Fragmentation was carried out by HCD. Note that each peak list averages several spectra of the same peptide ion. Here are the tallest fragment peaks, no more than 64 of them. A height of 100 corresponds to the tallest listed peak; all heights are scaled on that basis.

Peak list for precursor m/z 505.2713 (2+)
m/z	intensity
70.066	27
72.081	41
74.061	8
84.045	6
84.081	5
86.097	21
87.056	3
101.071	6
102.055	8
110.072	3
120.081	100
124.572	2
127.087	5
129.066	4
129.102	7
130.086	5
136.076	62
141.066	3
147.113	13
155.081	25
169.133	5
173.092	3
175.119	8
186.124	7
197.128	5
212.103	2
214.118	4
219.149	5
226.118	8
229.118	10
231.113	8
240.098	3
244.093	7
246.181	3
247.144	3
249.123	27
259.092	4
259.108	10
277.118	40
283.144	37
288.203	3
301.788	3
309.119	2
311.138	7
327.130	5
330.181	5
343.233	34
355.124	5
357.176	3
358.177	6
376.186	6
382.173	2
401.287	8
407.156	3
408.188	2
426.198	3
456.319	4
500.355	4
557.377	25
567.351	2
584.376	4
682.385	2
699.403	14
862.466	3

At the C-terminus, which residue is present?
Lysine, symbol K.

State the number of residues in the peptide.
The peptide is 8 residues long.

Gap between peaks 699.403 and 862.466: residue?
Delta = 163.063; match: tyrosine (Y) (residue mass 163.063).

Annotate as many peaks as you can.
70.07 -> imm(P), 72.08 -> imm(V), 84.05 -> imm(Q-NH3), 84.08 -> imm(K-NH3), 86.10 -> imm(L/I), 101.07 -> imm(Q), 120.08 -> imm(F), 129.10 -> y1-H2O, 130.09 -> y1-NH3, 136.08 -> imm(Y), 147.11 -> y1, 169.13 -> internal PV-CO, 197.13 -> internal PV, 244.09 -> internal DQ, 246.18 -> y2, 283.14 -> a2, 311.14 -> b2, 343.23 -> y3, 357.18 -> internal DQL, 407.16 -> internal YDQ, 456.32 -> y4, 567.35 -> y5-NH3, 584.38 -> y5, 699.40 -> y6, 862.47 -> y7

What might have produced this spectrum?
FYDQLPVK
Estimated confidence: 99%

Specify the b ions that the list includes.
b2.

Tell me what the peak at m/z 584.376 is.
The peak at m/z 584.376 comes from y5, that is, the last 5 residues (QLPVK), charge 1+.

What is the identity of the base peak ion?
m/z 120.081 corresponds to imm(F), i.e. the immonium ion of phenylalanine.